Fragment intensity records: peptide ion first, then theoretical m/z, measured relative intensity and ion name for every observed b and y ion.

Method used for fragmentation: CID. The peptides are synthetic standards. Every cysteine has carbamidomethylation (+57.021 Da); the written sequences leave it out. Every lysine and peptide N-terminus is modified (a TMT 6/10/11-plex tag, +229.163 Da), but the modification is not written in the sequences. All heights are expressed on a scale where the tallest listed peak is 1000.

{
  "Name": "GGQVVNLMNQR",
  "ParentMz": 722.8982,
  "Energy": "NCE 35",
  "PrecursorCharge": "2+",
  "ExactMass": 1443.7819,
  "data": [[287.192, 230, "b_1"], [303.178, 120, "y_2"], [331.176, 350, "y_5 2+"], [344.213, 190, "b_2"], [388.198, 10, "y_6 2+"], [417.220, 250, "y_3"], [472.272, 780, "b_3"], [487.266, 10, "y_8 2+"], [548.261, 270, "y_4"], [571.340, 1000, "b_4"], [661.345, 280, "y_5"], [670.409, 860, "b_5"], [775.388, 620, "y_6"], [784.451, 960, "b_6"], [874.456, 930, "y_7"], [897.536, 750, "b_7"], [973.525, 460, "y_8"], [1028.576, 580, "b_8"], [1101.583, 90, "y_9"], [1142.619, 340, "b_9"], [1158.605, 230, "y_10"], [1270.677, 230, "b_10"]]
}

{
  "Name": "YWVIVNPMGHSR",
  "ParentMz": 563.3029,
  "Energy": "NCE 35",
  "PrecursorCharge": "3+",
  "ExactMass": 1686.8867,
  "data": [[228.619, 20, "y_4 2+"], [262.151, 20, "y_2"], [294.140, 20, "y_5 2+"], [342.666, 370, "y_6 2+"], [399.210, 210, "y_3"], [449.222, 160, "y_8 2+"], [456.231, 330, "y_4"], [505.764, 50, "y_9 2+"], [579.313, 50, "b_2"], [587.272, 150, "y_5"], [678.381, 680, "b_3"], [684.325, 1000, "y_6"], [713.879, 20, "b_10 2+"], [757.395, 30, "b_11 2+"], [791.465, 940, "b_4"], [798.368, 460, "y_7"], [890.534, 270, "b_5"], [897.436, 120, "y_8"], [1004.577, 170, "b_6"]]
}

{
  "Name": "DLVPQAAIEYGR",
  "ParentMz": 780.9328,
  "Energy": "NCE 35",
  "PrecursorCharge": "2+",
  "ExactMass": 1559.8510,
  "data": [[345.197, 270, "b_1"], [395.204, 90, "y_3"], [458.281, 400, "b_2"], [524.246, 20, "y_4"], [557.350, 560, "b_3"], [637.330, 20, "y_5"], [708.367, 30, "y_6"], [853.498, 40, "b_6"], [907.463, 20, "y_8"], [924.535, 50, "b_7"], [1004.516, 1000, "y_9"], [1037.619, 40, "b_8"], [1103.584, 120, "y_10"], [1166.662, 80, "b_9"], [1216.668, 100, "y_11"], [1386.747, 20, "b_11"]]
}

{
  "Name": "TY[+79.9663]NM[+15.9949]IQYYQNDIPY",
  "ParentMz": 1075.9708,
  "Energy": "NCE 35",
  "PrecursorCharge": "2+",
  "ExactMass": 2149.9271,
  "data": [[574.248, 20, "b_2"], [621.288, 30, "y_5"], [688.290, 20, "b_3"], [749.346, 30, "y_6"], [835.326, 30, "b_4"], [912.410, 90, "y_7"], [948.410, 170, "b_5"], [1203.532, 30, "y_9"], [1239.532, 230, "b_7"], [1316.616, 10, "y_10"], [1402.595, 150, "b_8"], [1530.654, 50, "b_9"], [1577.694, 10, "y_12"], [1644.697, 20, "b_10"], [1759.724, 50, "b_11"], [1872.808, 1000, "b_12"]]
}

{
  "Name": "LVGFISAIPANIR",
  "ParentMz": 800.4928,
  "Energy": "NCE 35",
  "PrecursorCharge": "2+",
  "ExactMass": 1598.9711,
  "data": [[288.203, 20, "y_2"], [342.214, 50, "y_6 2+"], [343.254, 670, "b_1"], [402.246, 20, "y_3"], [442.323, 550, "b_2"], [473.283, 20, "y_4"], [499.344, 270, "b_3"], [570.336, 930, "y_5"], [629.369, 20, "y_12 2+"], [646.413, 590, "b_4"], [683.420, 200, "y_6"], [754.457, 230, "y_7"], [759.497, 510, "b_5"], [841.489, 760, "y_8"], [846.529, 230, "b_6"], [917.566, 490, "b_7"], [954.573, 430, "y_9"], [1030.650, 920, "b_8"], [1101.641, 200, "y_10"], [1127.703, 10, "b_9"], [1158.663, 1000, "y_11"], [1198.740, 30, "b_10"], [1257.731, 960, "y_12"], [1312.783, 50, "b_11"], [1425.867, 90, "b_12"]]
}

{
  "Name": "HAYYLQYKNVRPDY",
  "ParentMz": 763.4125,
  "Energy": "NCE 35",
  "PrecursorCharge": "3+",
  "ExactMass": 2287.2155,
  "data": [[367.229, 200, "b_1"], [394.161, 67, "y_3"], [438.266, 200, "b_2"], [439.242, 133, "b_5 2+"], [550.262, 133, "y_4"], [601.330, 267, "b_3"], [642.351, 200, "y_8 2+"], [649.330, 133, "y_5"], [706.380, 267, "y_9 2+"], [820.453, 200, "b_9 2+"], [844.454, 267, "y_11 2+"], [869.988, 333, "b_10 2+"], [877.477, 133, "b_5"], [925.986, 600, "y_12 2+"], [948.038, 200, "b_11 2+"], [961.504, 1000, "y_13 2+"], [1005.536, 133, "b_6"], [1120.631, 67, "y_7"], [1283.695, 133, "y_8"]]
}